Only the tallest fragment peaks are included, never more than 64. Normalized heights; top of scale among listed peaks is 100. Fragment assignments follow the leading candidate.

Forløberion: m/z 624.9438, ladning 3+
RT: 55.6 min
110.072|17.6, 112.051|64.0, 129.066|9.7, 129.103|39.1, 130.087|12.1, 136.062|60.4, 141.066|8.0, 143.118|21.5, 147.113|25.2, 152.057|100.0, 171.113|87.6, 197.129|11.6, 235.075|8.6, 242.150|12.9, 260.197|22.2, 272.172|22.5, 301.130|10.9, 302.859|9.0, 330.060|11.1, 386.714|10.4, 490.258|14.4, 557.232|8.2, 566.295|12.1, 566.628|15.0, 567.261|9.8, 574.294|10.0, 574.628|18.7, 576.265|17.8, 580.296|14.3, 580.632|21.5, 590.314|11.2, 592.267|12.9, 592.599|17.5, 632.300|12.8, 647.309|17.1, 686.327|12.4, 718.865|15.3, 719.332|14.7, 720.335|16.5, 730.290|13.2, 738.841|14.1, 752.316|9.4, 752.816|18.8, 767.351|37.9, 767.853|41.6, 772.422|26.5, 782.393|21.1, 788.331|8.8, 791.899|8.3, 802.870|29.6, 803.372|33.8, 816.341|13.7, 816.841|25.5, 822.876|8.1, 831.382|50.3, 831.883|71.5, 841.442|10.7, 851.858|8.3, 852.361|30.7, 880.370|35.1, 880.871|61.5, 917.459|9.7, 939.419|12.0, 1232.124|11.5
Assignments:
mz,ion
147.113,y1
260.197,y2
772.422,y7
386.714,y7++
939.419,y8
647.309,y11++
816.341,y15++
851.858,y16++
880.370,y17++
171.113,b2
242.150,b3
129.103,y1-H2O
130.087,y1-NH3
841.442,y8-H3PO4
738.841,y14-H3PO4++
767.351,y15-H3PO4++
802.870,y16-H3PO4++
831.382,y17-H3PO4++
143.118,a2
767.853,y15-H3PO4++ iso1
803.372,y16-H3PO4++ iso1
816.841,y15++ iso1
831.883,y17-H3PO4++ iso1
880.871,y17++ iso1
Proposed peptides:
* LGAGGGS[Phospho]PEKS[Phospho]PSAQELK, 98%
Monoisotopic mass: 1871.8067 Da | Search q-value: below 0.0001 | Taxon: Homo sapiens | Order taken from the database: G4-S7, P8-K10, P12-E16

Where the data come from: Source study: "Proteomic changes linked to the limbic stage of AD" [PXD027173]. Organism of origin: Homo sapiens. Protein digestion was performed with trypsin. Spectra were recorded on Q Exactive HF using HCD fragmentation.